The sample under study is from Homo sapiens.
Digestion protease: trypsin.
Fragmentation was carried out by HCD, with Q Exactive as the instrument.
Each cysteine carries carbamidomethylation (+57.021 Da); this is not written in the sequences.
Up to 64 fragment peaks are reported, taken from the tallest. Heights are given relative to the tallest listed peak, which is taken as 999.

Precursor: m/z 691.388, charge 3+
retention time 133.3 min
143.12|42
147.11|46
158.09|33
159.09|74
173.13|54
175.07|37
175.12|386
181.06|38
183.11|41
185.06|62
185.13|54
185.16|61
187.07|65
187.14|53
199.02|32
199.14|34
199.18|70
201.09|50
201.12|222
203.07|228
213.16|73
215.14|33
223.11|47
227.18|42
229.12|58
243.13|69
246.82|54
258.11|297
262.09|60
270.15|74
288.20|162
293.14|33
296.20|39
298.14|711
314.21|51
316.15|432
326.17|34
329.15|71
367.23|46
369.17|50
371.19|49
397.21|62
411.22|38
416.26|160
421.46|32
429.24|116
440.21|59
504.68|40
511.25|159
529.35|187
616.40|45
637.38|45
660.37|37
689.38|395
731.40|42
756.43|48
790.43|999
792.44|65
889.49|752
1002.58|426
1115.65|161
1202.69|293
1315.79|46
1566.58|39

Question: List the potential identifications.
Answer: DSLIAGEALSLLVTCLQLR (0.99)

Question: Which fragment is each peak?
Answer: 158.09 = y_1-NH3, 173.13 = int SL-CO, 175.07 = a_2, 175.12 = y_1, 183.11 = int SL-H2O, 185.06 = b_2-H2O, 185.13 = int IA, 185.16 = int LV-CO, 187.07 = int GE, 199.18 = int LI-CO, 201.09 = int EA, 201.12 = int SL, 203.07 = b_2, 213.16 = int LV, 227.18 = int LI, 258.11 = int AGE, 262.09 = int TC, 288.20 = y_2, 296.20 = int SLI-H2O, 298.14 = b_3-H2O, 314.21 = int SLI, 316.15 = b_3, 329.15 = int AGEA, 371.19 = int IAGE, 411.22 = b_4-H2O, 416.26 = y_3, 429.24 = b_4, 529.35 = y_4, 689.38 = y_5, 790.43 = y_6, 889.49 = y_7, 1002.58 = y_8, 1115.65 = y_9, 1202.69 = y_10, 1315.79 = y_11

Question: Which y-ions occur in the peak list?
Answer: y1, y2, y3, y4, y5, y6, y7, y8, y9, y10 and y11.